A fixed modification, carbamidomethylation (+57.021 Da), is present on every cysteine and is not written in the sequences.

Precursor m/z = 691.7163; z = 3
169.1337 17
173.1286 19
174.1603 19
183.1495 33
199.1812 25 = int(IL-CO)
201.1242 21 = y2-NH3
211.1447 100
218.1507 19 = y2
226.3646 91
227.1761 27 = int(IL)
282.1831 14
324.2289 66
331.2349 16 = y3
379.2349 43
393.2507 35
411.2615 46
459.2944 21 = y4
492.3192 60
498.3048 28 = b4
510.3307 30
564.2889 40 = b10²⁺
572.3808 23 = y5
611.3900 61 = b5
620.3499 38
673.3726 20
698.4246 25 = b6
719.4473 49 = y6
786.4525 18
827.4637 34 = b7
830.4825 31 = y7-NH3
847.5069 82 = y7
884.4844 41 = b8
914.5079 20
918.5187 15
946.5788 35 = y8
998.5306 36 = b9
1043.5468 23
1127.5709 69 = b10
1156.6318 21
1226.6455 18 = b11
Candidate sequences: {"RVEILSEGNEVQFIQLAK": 0.99}
PTMs: none | Formula: C92H153N25O29 | Precursor mass error: +0.2 ppm | Bonds covered: 13 of 17 | From protein: Rac GTPase-activating protein 1 (RACGAP1, Q9H0H5) | Location: 18-35 | Organism: Homo sapiens | Measured neutral mass: 2072.127 Da | Order taken from the database: R1-I4, A17-K18

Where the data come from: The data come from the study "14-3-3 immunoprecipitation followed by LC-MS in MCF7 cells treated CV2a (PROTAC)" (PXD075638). Material from Homo sapiens was analysed. The sample: strain: MCF7; material: cells; extract: pan-14-3-3 immunoprecipitation. The sample was digested using trypsin. The fragmentation method was HCD, and the measurements were made on Orbitrap Exploris 480.